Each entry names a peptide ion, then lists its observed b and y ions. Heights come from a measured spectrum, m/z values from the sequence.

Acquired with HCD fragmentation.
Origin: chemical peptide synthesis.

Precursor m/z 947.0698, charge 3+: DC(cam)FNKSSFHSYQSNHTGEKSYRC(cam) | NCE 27
276.065 : 45 "b2"
423.133 : 16 "b3"
585.245 : 15 "y4"
669.796 : 11 "y11^2"
713.340 : 15 "y5"
733.826 : 18 "y12^2"
751.312 : 17 "b12^2"
815.357 : 10 "y13^2"
858.873 : 33 "y14^2"
899.404 : 32 "y7"
920.379 : 23 "b15^2"
927.403 : 43 "y15^2"
970.903 : 19 "b16^2"
1000.452 : 35 "y8"
1000.937 : 16 "y16^2"
1044.453 : 38 "y17^2"
1063.935 : 13 "b18^2"
1087.969 : 100 "y18^2"
1123.463 : 10 "b9"
1137.511 : 17 "y9"
1152.016 : 25 "y19^2"
1209.038 : 32 "y20^2"
1282.572 : 17 "y21^2"
1466.644 : 11 "y12"

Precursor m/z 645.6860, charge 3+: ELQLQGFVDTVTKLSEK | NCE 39
147.113 : 43 "y1"
243.134 : 21 "b2"
276.155 : 18 "y2"
363.187 : 64 "y3"
371.193 : 36 "b3"
402.745 : 6 "y7^2"
453.269 : 16 "y8^2"
476.271 : 56 "y4"
484.277 : 4 "b4"
510.782 : 17 "y9^2"
560.316 : 24 "y10^2"
604.366 : 43 "y5"
633.851 : 4 "y11^2"
662.361 : 21 "y12^2"
705.414 : 100 "y6"
726.391 : 7 "y13^2"
782.933 : 3 "y14^2"
804.483 : 35 "y7"
830.451 : 4 "b15^2"
905.530 : 52 "y8"
1020.557 : 89 "y9"
1119.626 : 41 "y10"
1266.694 : 7 "y11"
1323.715 : 26 "y12"

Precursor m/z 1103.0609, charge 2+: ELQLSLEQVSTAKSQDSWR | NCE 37
175.119 : 35 "y1"
243.134 : 25 "b2"
361.198 : 10 "y2"
371.193 : 69 "b3"
448.230 : 100 "y3"
484.277 : 6 "b4"
563.257 : 12 "y4"
571.309 : 14 "b5"
691.316 : 11 "y5"
778.348 : 42 "y6"
906.443 : 22 "y7"
977.480 : 22 "y8"
1078.528 : 24 "y9"
1165.560 : 89 "y10"
1264.628 : 44 "y11"
1392.687 : 35 "y12"
1521.729 : 34 "y13"
1634.813 : 19 "y14"
1721.845 : 25 "y15"
1834.929 : 5 "y16"

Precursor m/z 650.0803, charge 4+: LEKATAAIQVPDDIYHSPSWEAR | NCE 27
175.119 : 2 "y1"
243.134 : 2 "b2"
246.156 : 4 "y2"
307.679 : 1 "b6^2"
343.198 : 3 "b7^2"
371.229 : 1 "b3"
373.185 : 2 "y6^2"
375.199 : 1 "y3"
399.740 : 7 "b8^2"
416.701 : 1 "y7^2"
442.266 : 1 "b4"
463.769 : 17 "b9^2"
485.230 : 1 "y8^2"
513.303 : 4 "b10^2"
524.907 : 22 "y13^3"
543.314 : 1 "b5"
557.930 : 2 "y14^3"
566.762 : 1 "y9^2"
614.351 : 2 "b6"
623.304 : 1 "y10^2"
648.310 : 1 "y5"
650.670 : 2 "b18^3"
680.818 : 5 "y11^2"
685.388 : 24 "b7"
738.331 : 4 "y12^2"
745.363 : 8 "y6"
785.729 : 1 "y21^3"
786.857 : 100 "y13^2"
798.472 : 11 "b8"
832.395 : 7 "y7"
836.392 : 18 "y14^2"
900.421 : 5 "y15^2"
926.531 : 12 "b9"
969.454 : 5 "y8"
1025.599 : 3 "b10"
1132.517 : 3 "y9"
1572.708 : 1 "y13"